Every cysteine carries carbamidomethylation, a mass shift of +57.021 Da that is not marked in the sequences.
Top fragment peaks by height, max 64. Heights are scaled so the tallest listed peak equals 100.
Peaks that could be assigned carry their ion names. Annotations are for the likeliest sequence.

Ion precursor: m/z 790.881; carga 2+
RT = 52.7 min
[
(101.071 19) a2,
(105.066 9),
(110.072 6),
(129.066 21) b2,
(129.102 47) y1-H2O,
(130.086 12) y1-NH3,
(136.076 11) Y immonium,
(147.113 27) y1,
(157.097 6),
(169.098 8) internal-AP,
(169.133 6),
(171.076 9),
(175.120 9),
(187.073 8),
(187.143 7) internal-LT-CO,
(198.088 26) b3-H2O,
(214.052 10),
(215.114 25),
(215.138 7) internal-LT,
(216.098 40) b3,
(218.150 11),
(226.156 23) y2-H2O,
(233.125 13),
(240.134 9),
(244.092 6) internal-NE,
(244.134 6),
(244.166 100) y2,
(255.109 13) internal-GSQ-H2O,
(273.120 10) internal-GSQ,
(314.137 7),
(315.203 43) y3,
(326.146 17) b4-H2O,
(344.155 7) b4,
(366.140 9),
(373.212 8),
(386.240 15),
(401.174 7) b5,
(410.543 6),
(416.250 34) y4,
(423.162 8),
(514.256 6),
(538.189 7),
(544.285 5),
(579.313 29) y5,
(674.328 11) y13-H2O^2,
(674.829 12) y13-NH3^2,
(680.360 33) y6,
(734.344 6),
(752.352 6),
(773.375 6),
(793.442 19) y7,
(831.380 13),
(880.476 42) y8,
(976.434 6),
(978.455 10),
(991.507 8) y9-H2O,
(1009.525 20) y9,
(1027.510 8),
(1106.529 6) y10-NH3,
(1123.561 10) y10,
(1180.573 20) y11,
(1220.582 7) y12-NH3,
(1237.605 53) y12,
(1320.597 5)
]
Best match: AGSQGGNESLTYTAPK
Confidence: almost certain, 99%
PTMs: none
Formula: C66H105N19O26
Monoisotopic mass: 1579.7478 Da
Explained intensity: 75%
Bonds covered: 14 of 15
Precursor neutral mass: 1579.747 Da

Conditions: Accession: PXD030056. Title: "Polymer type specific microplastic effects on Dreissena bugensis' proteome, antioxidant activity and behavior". Sample from Dreissena rostriformis bugensis. The proteins underwent trypsin digestion. Tandem mass spectra were obtained on Q Exactive HF-X.